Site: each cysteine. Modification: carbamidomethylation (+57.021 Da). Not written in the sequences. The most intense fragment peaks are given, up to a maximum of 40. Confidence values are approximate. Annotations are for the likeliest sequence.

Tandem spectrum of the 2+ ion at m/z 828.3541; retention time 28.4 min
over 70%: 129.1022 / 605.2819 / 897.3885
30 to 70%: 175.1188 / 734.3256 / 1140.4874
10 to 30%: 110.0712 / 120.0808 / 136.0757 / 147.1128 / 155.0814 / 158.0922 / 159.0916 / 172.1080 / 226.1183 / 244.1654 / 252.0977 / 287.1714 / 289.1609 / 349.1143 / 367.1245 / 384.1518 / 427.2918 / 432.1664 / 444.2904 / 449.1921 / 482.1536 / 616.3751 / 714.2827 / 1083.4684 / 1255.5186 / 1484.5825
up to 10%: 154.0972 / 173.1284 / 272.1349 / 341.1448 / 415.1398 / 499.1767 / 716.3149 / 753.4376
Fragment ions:
175.1188  y(1)
289.1609  y(2)
449.1921  y(3)
605.2819  y(5)
734.3256  y(6)
897.3885  y(7)
1083.4684  y(8)
1140.4874  y(9)
1255.5186  y(10)
1484.5825  y(12)
172.1080  b(1)
158.0922  y(1)-NH3
272.1349  y(2)-NH3
432.1664  y(3)-NH3
716.3149  y(6)-H2O
384.1518  b(3)-NH3
499.1767  b(4)-NH3
136.0757  imm. Y
159.0916  imm. W
Top candidate: (carb)-KNDDGWYEGVCNR
Chance of being right: 0.99
Mods: carbamylation on the N-terminus
Molecular formula: C68H98N22O25S
Error: +8.6 ppm
Neutral mass: 1654.694 Da

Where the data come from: Organism: Homo sapiens. Recorded for this sample: clinical group: histologically normal; time: adult; material: CD4+ T cells; extract: basic reversed-phase peptide fractionation; method: basic reversed-phase fractionation, LTQ Orbitrap Velos; fraction: 12. The proteins had been digested by trypsin. Ions fragmented via HCD.